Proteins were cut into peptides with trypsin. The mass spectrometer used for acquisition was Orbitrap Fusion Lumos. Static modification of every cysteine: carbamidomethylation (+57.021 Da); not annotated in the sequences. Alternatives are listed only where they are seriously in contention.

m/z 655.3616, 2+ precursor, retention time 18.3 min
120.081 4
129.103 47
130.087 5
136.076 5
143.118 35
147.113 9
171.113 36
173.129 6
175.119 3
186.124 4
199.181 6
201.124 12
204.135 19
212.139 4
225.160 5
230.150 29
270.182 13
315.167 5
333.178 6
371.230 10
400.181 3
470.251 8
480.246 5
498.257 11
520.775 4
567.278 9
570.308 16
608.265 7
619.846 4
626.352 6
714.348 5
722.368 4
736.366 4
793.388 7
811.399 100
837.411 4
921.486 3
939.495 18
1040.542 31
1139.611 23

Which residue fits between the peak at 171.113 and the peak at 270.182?
The two peaks differ by 99.069; this matches valine (V), residue mass 99.068.

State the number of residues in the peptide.
It has 12 residues.

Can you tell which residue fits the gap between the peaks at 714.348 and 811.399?
Here the gap is 97.051, a match for proline (P) with its residue mass of 97.053.

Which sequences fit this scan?
AVVTKPFSFEGK
Match probability: 0.99
Alternative assignments: n/a

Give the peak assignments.
120.081 is imm(F), 129.103 is y1-H2O+, 130.087 is y1-NH3+, 143.118 is a2+, 147.113 is y1+, 171.113 is b2+, 173.129 is VT-CO internal, 186.124 is y2-H2O+, 201.124 is VT internal, 204.135 is y2+, 212.139 is TK-H2O internal, 230.150 is TK internal, 270.182 is b3+, 315.167 is y3-H2O+, 333.178 is y3+, 371.230 is b4+, 470.251 is y8++, 480.246 is y4+, 520.775 is y9++, 567.278 is y5+, 570.308 is y10++, 619.846 is y11++, 714.348 is y6+, 793.388 is y7-H2O+, 811.399 is y7+, 921.486 is y8-H2O+, 939.495 is y8+, 1040.542 is y9+, 1139.611 is y10+

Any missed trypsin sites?
There are none.